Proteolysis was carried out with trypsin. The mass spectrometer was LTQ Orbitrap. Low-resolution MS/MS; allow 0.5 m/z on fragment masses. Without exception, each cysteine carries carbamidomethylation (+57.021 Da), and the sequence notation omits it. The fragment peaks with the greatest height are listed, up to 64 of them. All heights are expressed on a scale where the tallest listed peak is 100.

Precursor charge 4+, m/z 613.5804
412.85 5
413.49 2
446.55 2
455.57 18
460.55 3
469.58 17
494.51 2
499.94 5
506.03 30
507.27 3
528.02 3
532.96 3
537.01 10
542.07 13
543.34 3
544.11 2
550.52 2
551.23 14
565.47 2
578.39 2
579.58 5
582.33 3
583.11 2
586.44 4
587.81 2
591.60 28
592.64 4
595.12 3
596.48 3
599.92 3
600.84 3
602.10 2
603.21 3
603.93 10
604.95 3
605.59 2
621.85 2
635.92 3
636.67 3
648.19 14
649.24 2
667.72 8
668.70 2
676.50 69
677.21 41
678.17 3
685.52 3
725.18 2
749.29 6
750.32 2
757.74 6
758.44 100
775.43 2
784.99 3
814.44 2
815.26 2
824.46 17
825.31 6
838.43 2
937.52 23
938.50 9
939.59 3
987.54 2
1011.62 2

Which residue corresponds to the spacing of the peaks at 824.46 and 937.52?
With a residue mass of 113.08, leucine or isoleucine (L/I) matches the gap of 113.06.

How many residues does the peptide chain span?
Number of residues: 23.

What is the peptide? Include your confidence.
VGSHITGGDIYGIVNENSLIKHK (near certain)

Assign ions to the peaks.
469.58 b10²⁺
506.03 y13³⁺
542.07 y9²⁺ or b11-H2O²⁺
551.23 b11²⁺
591.60 y10²⁺
635.92 b13²⁺
648.19 y11²⁺
676.50 y12²⁺
814.44 y14²⁺
824.46 b9
825.31 b9 iso1
937.52 b10
938.50 b10 iso1

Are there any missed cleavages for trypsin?
No cut occurred after K21, so the count is 1.

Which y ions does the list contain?
y10, y11, y12, y13 and y14.